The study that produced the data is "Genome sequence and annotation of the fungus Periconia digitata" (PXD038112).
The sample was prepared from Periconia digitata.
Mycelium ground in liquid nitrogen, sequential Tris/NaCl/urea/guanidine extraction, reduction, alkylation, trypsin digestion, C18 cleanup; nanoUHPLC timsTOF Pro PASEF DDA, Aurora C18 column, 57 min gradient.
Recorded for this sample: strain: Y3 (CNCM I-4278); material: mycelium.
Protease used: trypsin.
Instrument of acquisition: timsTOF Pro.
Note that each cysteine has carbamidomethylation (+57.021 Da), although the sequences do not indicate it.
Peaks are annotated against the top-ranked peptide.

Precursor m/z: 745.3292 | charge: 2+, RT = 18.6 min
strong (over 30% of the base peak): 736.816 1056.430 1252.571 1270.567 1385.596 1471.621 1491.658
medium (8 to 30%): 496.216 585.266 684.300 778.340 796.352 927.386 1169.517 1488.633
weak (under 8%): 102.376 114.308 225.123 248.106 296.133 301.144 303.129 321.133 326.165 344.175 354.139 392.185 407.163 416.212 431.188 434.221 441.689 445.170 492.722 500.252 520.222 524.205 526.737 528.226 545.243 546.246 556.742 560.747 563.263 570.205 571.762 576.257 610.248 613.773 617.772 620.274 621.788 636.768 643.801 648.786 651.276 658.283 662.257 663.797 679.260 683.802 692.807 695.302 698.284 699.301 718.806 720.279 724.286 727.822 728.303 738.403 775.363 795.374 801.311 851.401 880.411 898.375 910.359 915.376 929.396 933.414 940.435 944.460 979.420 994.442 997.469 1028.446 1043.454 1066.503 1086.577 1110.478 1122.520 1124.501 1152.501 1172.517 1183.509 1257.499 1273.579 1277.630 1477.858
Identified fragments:
ion	m/z
y3	321.13
y4	434.22
y5	563.26
y8	880.41
y9	994.44
b3	296.13
b5	496.22
b6	610.25
b8	796.35
b9	927.39
b10	1056.43
b11	1169.52
b11 2+	585.27
b12	1270.57
b13 2+	692.81
y3-H2O	303.13
y4-H2O	416.21
y7-H2O	775.36
b4-H2O	407.16
b8-H2O	778.34
b9-NH3	910.36
b11-NH3	1152.50
b11-H2O 2+	576.26
b13-H2O 2+	683.80
b13-NH3 2+	684.30
parent-NH3 2+	736.82
int. SHE	354.14
Rank 1: ASHEANSVMEITNS, probability 99%
Modified residues: none
Formula: C59H96N18O25S
Calculated monoisotopic mass: 1488.6515 Da
Error: -5.1 ppm
Intensity explained: 47%
Protein's organism: Periconia digitata